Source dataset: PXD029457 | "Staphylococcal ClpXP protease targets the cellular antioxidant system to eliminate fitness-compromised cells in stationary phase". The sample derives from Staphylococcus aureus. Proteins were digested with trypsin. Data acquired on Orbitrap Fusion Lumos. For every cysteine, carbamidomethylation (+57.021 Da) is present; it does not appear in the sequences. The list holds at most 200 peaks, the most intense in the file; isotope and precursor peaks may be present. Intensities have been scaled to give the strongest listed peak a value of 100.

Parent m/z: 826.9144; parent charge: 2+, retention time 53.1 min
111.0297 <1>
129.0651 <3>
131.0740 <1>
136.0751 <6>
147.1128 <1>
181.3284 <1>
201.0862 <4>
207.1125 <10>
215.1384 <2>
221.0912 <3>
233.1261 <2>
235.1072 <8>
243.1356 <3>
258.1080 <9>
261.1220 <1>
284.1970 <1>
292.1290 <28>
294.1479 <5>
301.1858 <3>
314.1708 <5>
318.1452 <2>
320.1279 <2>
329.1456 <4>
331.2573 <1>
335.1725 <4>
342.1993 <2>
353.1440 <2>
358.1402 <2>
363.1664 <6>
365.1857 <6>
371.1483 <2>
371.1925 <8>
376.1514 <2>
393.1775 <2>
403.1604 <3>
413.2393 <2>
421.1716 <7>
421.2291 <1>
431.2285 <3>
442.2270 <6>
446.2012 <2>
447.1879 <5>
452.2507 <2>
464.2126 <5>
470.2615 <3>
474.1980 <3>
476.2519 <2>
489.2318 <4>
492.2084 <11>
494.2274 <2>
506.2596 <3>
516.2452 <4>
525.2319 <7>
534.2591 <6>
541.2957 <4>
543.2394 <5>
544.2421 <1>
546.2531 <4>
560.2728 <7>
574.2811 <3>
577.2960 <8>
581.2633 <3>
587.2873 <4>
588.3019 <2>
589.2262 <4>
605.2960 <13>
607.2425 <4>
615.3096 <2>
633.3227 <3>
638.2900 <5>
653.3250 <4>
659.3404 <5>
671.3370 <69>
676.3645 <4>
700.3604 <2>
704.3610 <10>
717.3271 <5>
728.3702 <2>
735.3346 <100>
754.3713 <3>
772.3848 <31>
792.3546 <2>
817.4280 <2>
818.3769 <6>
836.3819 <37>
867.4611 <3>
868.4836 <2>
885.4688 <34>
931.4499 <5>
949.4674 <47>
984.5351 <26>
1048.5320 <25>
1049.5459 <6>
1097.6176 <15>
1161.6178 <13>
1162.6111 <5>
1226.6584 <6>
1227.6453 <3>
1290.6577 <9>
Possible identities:
1. AYGAELVLTPGSEAM[Oxidation]K | 0.99
Modifications: oxidation on M15 | Calculated monoisotopic mass: 1651.8127 Da | Bond coverage: 13 of 15 | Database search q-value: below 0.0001 | Protein match: Cysteine synthase (cysK, P63870) | Position in protein: 110-125 | Species: Staphylococcus aureus | Measured neutral mass: 1651.814 Da | Residues whose order the peaks leave open: A1-Y2, P10-G11
Ion assignments: 129.0651 [internal GA], 136.0751 [immonium Y], 147.1128 [y(1)], 201.0862 [internal AE], 207.1125 [a(2)], 215.1384 [internal LT], 221.0912 [internal YG], 235.1072 [b(2)], 243.1356 [internal EL], 258.1080 [internal GAE], 292.1290 [b(3)], 294.1479 [y(2)], 301.1858 [y(3)-CH4SO], 314.1708 [internal AEL], 335.1725 [a(4)], 342.1993 [internal ELV], 363.1664 [b(4)], 365.1857 [y(3)], 371.1925 [internal GAEL], 413.2393 [internal AELV], 421.1716 [internal YGAE], 464.2126 [a(5)], 474.1980 [b(5)-H2O], 492.2084 [b(5)], 494.2274 [y(4)], 574.2811 [y(6)-CH4SO], 577.2960 [a(6)], 581.2633 [y(5)], 587.2873 [b(6)-H2O], 589.2262 [internal PGSEAM[Oxidation]], 605.2960 [b(6)], 671.3370 [y(7)-CH4SO], 676.3645 [a(7)], 704.3610 [b(7)], 717.3271 [y(7)-H2O], 735.3346 [y(7)], 772.3848 [y(8)-CH4SO], 818.3769 [y(8)-H2O], 836.3819 [y(8)], 885.4688 [y(9)-CH4SO], 931.4499 [y(9)-H2O], 949.4674 [y(9)], 984.5351 [y(10)-CH4SO], 1048.5320 [y(10)], 1097.6176 [y(11)-CH4SO], 1161.6178 [y(11)], 1162.6111 [y(11) 13C], 1226.6584 [y(12)-CH4SO], 1290.6577 [y(12)]